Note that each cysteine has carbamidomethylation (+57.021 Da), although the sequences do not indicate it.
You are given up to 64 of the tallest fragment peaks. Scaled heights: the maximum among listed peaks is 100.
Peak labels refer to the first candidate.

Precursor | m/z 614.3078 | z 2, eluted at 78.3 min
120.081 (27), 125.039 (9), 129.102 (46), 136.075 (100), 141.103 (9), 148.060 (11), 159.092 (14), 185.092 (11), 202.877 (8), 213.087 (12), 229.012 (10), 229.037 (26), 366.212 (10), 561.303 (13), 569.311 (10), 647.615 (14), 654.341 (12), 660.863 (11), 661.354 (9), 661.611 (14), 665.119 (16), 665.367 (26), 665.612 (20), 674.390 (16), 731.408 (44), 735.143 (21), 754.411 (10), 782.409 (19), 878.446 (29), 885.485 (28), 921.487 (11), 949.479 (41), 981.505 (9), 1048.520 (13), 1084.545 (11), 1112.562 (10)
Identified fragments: 561.303 is b5, 674.390 is b6 +L, 731.408 is b7 +G, 366.212 is b7++, 878.446 is b8 +M[+15.9949], 949.479 is b9 +A, 1112.562 is b10 +Y, 885.485 is b9-CH4SO, 921.487 is a9, 1084.545 is a10, 120.081 is imm. F, 136.075 is imm. Y
Candidates: {"KFDGILGM[+15.9949]AYP": 0.99}
Modified residues: oxidation on M8 | Explained intensity: 49% | Backbone bonds with an ion: 6 of 10 | From protein: Cathepsin D (CTSD, P07339) | Species: Homo sapiens | Precursor neutral mass: 1226.601 Da | Order taken from the database: K1-I5

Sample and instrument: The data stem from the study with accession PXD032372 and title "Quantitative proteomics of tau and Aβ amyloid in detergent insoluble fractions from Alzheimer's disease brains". Species of origin: Homo sapiens. Experimental condition: material: frontal cortex; clinical group: Alzheimer's disease. Digestion was done with Lys-N. Tandem mass spectra were obtained on Orbitrap Eclipse by means of HCD fragmentation.